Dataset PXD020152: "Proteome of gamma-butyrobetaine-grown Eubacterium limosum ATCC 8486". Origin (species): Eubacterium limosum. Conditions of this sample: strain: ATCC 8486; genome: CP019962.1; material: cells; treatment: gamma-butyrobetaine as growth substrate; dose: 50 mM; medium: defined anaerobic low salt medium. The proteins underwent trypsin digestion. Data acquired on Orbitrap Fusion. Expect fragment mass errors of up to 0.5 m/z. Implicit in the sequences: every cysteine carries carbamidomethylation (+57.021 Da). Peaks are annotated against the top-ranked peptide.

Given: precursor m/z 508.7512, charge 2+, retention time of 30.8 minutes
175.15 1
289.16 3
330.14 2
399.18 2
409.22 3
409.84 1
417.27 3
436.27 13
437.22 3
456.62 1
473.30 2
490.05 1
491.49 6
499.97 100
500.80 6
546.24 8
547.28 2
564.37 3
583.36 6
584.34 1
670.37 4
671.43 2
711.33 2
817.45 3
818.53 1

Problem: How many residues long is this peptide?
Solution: 8 residues long.

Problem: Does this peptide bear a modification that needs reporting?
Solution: No.

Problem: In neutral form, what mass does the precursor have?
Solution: 1015.488 Da, from (m/z − 1.00728) × 2.

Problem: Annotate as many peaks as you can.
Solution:
y1 175.15
y2 289.16
y3 436.27
y4 583.36
y5 670.37
y6 817.45
y6(2+) 409.22
b3-17 330.14
b4-17 417.27
b5-17 564.37
b6-17 711.33
precursor-18(2+) 499.97
y3 isotope 437.22
y4 isotope 584.34
y5 isotope 671.43
y6 isotope 818.53

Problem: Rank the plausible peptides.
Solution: QAFSFFNR (99%)

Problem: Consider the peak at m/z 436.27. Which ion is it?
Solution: The peak at m/z 436.27 belongs to y3, i.e. the last 3 residues (FNR), charge 1+.

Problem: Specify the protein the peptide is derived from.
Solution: Formylmethanofuran dehydrogenase (B2M23_17985, A0AAC9QXA2), residues 79 to 86 (other genes whose proteins hold it: 5).

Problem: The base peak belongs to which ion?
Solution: m/z 499.97 represents precursor-18(2+), namely the whole peptide after loss of water.

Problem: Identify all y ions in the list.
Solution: y1, y2, y3, y4, y5 and y6.